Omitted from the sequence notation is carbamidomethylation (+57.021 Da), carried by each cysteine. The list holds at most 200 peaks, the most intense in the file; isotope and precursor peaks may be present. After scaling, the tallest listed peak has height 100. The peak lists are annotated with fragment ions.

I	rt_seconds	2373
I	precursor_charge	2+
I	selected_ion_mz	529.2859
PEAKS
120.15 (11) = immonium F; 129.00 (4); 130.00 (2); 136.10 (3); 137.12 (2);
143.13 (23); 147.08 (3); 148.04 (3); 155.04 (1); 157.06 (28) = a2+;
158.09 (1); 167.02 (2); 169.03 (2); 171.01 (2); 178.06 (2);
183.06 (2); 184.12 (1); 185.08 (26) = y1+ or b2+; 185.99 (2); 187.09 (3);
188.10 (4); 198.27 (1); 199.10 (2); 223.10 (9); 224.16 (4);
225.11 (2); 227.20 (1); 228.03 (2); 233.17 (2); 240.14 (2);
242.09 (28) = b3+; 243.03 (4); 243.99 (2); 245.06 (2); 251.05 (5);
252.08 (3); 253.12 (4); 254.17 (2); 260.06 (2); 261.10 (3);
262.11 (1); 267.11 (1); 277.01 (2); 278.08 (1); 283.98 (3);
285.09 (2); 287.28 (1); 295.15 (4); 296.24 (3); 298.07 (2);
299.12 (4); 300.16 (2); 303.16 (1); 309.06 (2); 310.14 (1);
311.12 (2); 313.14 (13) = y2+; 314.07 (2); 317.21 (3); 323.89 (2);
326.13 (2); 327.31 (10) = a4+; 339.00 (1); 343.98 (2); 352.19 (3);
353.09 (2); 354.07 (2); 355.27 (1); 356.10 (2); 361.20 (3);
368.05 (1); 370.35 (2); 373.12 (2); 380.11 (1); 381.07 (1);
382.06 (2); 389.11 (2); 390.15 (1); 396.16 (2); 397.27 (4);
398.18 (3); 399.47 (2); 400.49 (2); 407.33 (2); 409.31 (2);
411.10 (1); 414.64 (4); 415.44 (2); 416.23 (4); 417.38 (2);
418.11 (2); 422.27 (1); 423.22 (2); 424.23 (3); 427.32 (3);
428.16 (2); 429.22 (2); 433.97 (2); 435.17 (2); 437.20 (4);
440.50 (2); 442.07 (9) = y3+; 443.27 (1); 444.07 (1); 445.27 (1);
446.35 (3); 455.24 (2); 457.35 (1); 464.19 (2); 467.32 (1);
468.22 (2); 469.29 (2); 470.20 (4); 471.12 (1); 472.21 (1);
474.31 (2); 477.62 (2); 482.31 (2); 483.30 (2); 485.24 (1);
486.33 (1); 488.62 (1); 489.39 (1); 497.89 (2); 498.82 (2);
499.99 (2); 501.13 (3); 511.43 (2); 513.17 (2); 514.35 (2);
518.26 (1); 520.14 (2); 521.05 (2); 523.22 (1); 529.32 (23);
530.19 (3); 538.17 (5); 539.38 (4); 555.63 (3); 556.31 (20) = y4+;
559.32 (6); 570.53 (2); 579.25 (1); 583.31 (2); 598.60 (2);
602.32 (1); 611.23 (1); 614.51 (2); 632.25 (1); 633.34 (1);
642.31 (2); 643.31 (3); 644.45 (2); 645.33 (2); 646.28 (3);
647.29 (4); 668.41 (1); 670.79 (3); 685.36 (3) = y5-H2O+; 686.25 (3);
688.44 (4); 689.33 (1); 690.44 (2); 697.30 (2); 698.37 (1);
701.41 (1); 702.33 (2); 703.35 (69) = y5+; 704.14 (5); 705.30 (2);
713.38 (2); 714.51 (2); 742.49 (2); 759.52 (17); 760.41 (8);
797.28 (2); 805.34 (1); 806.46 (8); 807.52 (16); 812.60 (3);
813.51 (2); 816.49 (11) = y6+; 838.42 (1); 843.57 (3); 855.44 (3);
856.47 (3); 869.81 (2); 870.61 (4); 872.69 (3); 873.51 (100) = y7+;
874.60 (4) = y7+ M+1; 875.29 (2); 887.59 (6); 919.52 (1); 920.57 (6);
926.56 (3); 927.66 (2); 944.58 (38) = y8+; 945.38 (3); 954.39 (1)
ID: LAGLFNEQR(+10)
Est. probability: 0.99
Elemental formula: C40[13C]6H74N10[15N]4O14 | Theoretical neutral mass: 1056.5592 Da | Precursor mass error: -1.8 ppm | Share of listed intensity explained: 43% | Bonds covered: 7 of 8 | Source protein: Hypoxia up-regulated protein 1 (HYOU1, Q9Y4L1) | Taxon: Homo sapiens | Measured neutral mass: 1056.557 Da | Residues whose order the peaks leave open: Q8-R9

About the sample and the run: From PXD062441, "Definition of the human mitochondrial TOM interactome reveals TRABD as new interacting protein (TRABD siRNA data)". organism=Homo sapiens. Experimental condition: strain: HEK293 Flp-In T-REx; material: whole cell lysate; medium: SILAC DMEM high glucose with 10% dialyzed FBS; time: 72 h after siRNA transfection; silac mix: TRABD siRNA versus non-targeting siRNA. Digestion enzyme: trypsin. Fragmentation by HCD; spectra measured on Orbitrap Ascend. The fragment scans are low resolution (about ±0.5 m/z).